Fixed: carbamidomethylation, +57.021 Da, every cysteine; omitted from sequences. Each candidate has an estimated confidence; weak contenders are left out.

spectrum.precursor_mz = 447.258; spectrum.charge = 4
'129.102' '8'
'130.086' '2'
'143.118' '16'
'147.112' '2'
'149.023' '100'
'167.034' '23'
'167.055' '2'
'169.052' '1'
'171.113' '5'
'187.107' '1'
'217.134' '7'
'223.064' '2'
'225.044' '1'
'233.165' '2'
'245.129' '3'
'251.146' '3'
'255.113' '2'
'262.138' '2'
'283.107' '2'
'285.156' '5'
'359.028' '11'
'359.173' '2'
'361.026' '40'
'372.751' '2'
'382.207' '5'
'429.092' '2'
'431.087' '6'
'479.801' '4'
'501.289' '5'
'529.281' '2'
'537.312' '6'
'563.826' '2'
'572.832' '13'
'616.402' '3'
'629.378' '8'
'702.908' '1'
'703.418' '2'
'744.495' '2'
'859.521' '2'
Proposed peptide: AVNPFLADVDKLKLDK
Chance of being right: 99%
Could also be: -
Mods: none
Molecular formula: C82H136N20O24
Calculated mass: 1785.0036 Da
Explained intensity: 32%
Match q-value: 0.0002
Source protein: Cytoskeleton-associated protein 5 (CKAP5, Q14008)
Species: Homo sapiens
Observed mass: 1785.003 Da
Order not shown by the fragments: A1-V2, L12-L14
Explained peaks: 147.112 (y1); 262.138 (y2); 616.402 (y5); 744.495 (y6); 372.751 (y6²⁺); 859.521 (y7); 479.801 (y8²⁺); 537.312 (y9²⁺); 572.832 (y10²⁺); 629.378 (y11²⁺); 702.908 (y12²⁺); 501.289 (y13³⁺); 171.113 (b2); 285.156 (b3); 382.207 (b4); 529.281 (b5); 129.102 (y1-H2O); 130.086 (y1-NH3); 563.826 (y10-H2O²⁺); 143.118 (a2); 359.173 (internal NPF)

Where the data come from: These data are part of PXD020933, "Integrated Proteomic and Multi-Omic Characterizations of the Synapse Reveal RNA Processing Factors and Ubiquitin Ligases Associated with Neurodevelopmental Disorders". Species listed for the study: Homo sapiens and Mus musculus. Recorded for this sample: material: fetal cortex; time: third trimester; extract: postsynaptic density fraction. Digestion protease: trypsin. Instrument used: Q Exactive. Fragmentation used: HCD.